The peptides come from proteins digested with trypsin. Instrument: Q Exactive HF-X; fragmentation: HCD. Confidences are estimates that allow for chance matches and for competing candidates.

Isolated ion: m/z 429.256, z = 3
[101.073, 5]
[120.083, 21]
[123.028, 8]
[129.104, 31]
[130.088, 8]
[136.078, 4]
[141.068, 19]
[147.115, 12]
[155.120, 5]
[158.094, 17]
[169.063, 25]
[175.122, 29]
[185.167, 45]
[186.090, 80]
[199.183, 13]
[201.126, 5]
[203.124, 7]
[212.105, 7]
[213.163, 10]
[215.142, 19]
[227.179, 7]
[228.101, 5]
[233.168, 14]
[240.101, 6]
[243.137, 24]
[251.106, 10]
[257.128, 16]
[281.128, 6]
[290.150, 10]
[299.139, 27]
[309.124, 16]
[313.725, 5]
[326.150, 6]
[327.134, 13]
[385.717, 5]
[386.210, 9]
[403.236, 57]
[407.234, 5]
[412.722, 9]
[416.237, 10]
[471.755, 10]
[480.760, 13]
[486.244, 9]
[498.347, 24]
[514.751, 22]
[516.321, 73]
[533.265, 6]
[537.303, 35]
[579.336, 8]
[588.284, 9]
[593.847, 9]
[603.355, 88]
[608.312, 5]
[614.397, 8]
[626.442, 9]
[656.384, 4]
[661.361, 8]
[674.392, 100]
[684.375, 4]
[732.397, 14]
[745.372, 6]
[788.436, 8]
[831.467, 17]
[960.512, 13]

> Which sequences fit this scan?
VIIEVAKEQEK (0.99)

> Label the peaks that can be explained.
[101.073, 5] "imm. Q"
[120.083, 21] "?"
[123.028, 8] "?"
[129.104, 31] "y1-18"
[130.088, 8] "y1-17"
[136.078, 4] "?"
[141.068, 19] "?"
[147.115, 12] "y1"
[155.120, 5] "?"
[158.094, 17] "?"
[169.063, 25] "?"
[175.122, 29] "?"
[185.167, 45] "a2"
[186.090, 80] "?"
[199.183, 13] "?"
[201.126, 5] "?"
[203.124, 7] "?"
[212.105, 7] "?"
[213.163, 10] "b2"
[215.142, 19] "?"
[227.179, 7] "?"
[228.101, 5] "?"
[233.168, 14] "?"
[240.101, 6] "?"
[243.137, 24] "?"
[251.106, 10] "?"
[257.128, 16] "?"
[281.128, 6] "?"
[290.150, 10] "?"
[299.139, 27] "?"
[309.124, 16] "?"
[313.725, 5] "?"
[326.150, 6] "?"
[327.134, 13] "?"
[385.717, 5] "?"
[386.210, 9] "y3-18"
[403.236, 57] "?"
[407.234, 5] "y7-18^2"
[412.722, 9] "?"
[416.237, 10] "y7^2"
[471.755, 10] "y8-18^2"
[480.760, 13] "y8^2"
[486.244, 9] "?"
[498.347, 24] "?"
[514.751, 22] "?"
[516.321, 73] "?"
[533.265, 6] "y4"
[537.303, 35] "y9^2"
[579.336, 8] "?"
[588.284, 9] "?"
[593.847, 9] "y10^2"
[603.355, 88] "?"
[608.312, 5] "?"
[614.397, 8] "?"
[626.442, 9] "?"
[656.384, 4] "?"
[661.361, 8] "y5"
[674.392, 100] "?"
[684.375, 4] "?"
[732.397, 14] "y6"
[745.372, 6] "?"
[788.436, 8] "?"
[831.467, 17] "y7"
[960.512, 13] "y8"
Probable co-eluting peptide: ANASILDR/2 at m/z 430.24, with 175.122: y1 | 186.090: b2 | 257.128: b3 | 290.150: y2 | 403.236: y3 | 516.321: y4 | 603.355: y5 | 674.392: y6 | 788.436: y7